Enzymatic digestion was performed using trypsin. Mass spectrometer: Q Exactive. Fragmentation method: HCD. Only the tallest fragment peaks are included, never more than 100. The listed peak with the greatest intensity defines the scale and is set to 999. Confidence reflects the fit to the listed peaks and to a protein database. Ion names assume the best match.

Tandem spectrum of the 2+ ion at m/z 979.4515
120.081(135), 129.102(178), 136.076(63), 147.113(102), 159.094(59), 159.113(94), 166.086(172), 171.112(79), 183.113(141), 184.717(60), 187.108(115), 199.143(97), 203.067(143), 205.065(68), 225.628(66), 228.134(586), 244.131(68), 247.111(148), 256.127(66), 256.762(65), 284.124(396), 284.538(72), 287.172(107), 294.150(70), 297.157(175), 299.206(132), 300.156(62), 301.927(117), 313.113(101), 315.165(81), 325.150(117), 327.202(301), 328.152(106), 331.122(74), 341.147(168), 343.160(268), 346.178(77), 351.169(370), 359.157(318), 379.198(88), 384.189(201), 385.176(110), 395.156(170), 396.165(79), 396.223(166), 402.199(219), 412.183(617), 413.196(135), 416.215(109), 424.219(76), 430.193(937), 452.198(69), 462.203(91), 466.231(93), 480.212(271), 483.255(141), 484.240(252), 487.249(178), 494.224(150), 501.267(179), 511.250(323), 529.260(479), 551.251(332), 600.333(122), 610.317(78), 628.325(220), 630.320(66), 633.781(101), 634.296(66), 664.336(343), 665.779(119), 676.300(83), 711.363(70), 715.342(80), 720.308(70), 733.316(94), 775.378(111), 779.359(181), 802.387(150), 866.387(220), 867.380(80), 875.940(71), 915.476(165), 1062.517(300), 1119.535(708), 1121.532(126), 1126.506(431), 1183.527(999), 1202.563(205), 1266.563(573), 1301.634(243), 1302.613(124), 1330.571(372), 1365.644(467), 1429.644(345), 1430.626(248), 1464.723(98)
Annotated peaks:
* 147.113 = y1 +K
* 294.150 = y2 +M(ox)
* 351.169 = y3 +G
* 480.212 = y4 +E
* 551.251 = y5 +A
* 664.336 = y6 +L
* 779.359 = y7 +D
* 866.387 = y8 +S
* 1126.506 = y10 +PY
* 1183.527 = y11 +G
* 1330.571 = y12 +M(ox)
* 665.779 = y12(2+)
* 1429.644 = y13 +V
* 203.067 = b2 +DS
* 359.157 = b4 +VG
* 430.193 = b5 +A
* 529.260 = b6 +V
* 628.325 = b7 +V
* 775.378 = b8 +M(ox)
* 129.102 = y1-H2O
* 287.172 = y3-CH4SO
* 416.215 = y4-CH4SO
* 462.203 = y4-H2O
* 487.249 = y5-CH4SO
* 1062.517 = y10-CH4SO
* 1119.535 = y11-CH4SO
* 1266.563 = y12-CH4SO
* 1365.644 = y13-CH4SO
* 284.124 = b3-H2O
* 341.147 = b4-H2O
* 412.183 = b5-H2O
* 511.250 = b6-H2O
* 610.317 = b7-H2O
* 711.363 = b8-CH4SO
* 402.199 = a5
* 501.267 = a6
* 600.333 = a7
* 159.113 = int SV-CO
* 171.112 = int AV
* 187.108 = int SV
* 199.143 = int VV
* 205.065 = int M(ox)G
* 228.134 = int VGA
* 244.131 = int SVG
* 247.111 = int VM(ox)
* 300.156 = int DLA
* 315.165 = int SVGA
* 327.202 = int VGAV
* 346.178 = int VVM(ox)
* 136.076 = Y immonium
First choice: DSVGAVVM(ox)GPYSDLAEGM(ox)K, probability 99%
PTMs: oxidation on M8 and oxidation on M18
Theoretical neutral mass: 1956.8809 Da
Precursor mass error: +3.9 ppm
Bonds covered: 15 of 18
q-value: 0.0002
Precursor neutral mass: 1956.888 Da
Residues the ladder does not order: D1-S2, V3-G4, P10-Y11